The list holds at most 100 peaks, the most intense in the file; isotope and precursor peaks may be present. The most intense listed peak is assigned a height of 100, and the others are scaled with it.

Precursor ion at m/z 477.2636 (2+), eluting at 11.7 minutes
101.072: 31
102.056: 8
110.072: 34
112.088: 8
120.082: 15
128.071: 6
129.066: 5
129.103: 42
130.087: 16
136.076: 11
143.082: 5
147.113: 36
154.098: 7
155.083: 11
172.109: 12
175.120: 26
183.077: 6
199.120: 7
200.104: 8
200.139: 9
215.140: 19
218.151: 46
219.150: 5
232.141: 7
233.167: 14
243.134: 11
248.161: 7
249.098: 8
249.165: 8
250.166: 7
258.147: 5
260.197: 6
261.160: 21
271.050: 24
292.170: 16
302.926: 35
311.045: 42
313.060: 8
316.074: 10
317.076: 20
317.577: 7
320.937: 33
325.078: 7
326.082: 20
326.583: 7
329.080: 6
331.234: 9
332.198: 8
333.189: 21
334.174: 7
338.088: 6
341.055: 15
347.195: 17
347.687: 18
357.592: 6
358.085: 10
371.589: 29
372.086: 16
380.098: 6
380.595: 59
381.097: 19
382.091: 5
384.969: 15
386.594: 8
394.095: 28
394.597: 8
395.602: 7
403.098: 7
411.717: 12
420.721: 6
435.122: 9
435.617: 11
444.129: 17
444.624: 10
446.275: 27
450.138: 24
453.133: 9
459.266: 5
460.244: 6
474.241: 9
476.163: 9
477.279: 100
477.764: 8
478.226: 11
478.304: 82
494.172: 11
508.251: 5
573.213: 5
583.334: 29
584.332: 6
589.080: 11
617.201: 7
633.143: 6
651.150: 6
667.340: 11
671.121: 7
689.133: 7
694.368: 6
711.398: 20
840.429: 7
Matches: {"LEQHLTGR": 0.99}
Modifications: none | Chemical formula: C40H68N14O13 | Error: +3.8 ppm | Backbone bonds with an ion: 7 of 7 | Protein match: Elongation factor-like GTPase 1 (EFL1, Q7Z2Z2) | Residues: 807-814 | Protein's organism: Homo sapiens
Matched peaks: Q immonium at 101.072, E immonium at 102.056, H immonium at 110.072, R-NH3 immonium at 112.088, y1 at 175.120, a2 at 215.140, y2 at 232.141, b2 at 243.134, y5²⁺ at 292.170, y3 at 333.189, y6-H2O²⁺ at 347.195, y6-NH3²⁺ at 347.687, y7-H2O²⁺ at 411.717, y7²⁺ at 420.721, y4 at 446.275, b4 at 508.251, y5 at 583.334, y5+i at 584.332, y6-NH3 at 694.368, y6 at 711.398, y7 at 840.429

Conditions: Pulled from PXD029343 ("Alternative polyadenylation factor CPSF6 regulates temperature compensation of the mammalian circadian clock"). Material from Homo sapiens was analysed. Recorded for this sample: strain: U-2 OS; material: cells. Proteins were proteolysed with trypsin. These are HCD spectra acquired on Q Exactive HF.